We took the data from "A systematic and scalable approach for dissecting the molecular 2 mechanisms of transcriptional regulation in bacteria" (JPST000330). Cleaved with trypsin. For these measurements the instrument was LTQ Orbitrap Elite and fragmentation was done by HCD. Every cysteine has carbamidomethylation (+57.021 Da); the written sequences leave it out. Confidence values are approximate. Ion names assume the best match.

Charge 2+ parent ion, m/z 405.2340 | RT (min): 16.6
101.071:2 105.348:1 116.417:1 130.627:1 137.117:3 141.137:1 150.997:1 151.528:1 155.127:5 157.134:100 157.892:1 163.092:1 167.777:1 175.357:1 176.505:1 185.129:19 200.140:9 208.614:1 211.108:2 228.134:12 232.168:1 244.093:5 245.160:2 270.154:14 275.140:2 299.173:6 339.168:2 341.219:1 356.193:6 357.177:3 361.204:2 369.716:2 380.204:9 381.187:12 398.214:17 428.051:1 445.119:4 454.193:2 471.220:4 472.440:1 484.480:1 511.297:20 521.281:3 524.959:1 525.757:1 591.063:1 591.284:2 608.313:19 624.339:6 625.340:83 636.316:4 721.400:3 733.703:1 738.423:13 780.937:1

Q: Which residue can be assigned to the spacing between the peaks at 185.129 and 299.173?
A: The interval measures 114.044 and matches asparagine (N), residue mass 114.043.

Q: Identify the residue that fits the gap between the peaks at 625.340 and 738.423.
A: Subtraction gives 113.083, which matches the residue mass of leucine or isoleucine (L/I) (113.084).

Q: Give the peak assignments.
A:
* 101.071 = immonium Q
* 137.117 = y1-H2O
* 155.127 = y1
* 157.134 = a2
* 185.129 = b2
* 200.140 = int. LN-CO
* 228.134 = int. LN
* 244.093 = int. QD
* 270.154 = y2
* 299.173 = b3
* 341.219 = int. LNL
* 356.193 = int. NLQ
* 357.177 = int. LQD
* 361.204 = y6-NH3++
* 369.716 = y6++
* 380.204 = y3-H2O
* 381.187 = y3-NH3
* 398.214 = y3
* 471.220 = int. NLQD
* 511.297 = y4
* 608.313 = y5-NH3
* 625.340 = y5
* 721.400 = y6-NH3
* 738.423 = y6

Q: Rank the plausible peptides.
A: ALNLQDK[Label:13C(6)15N(2)]
Confidence: 99%
Also possible: none found

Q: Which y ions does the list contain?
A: y1, y2, y3, y4, y5 and y6.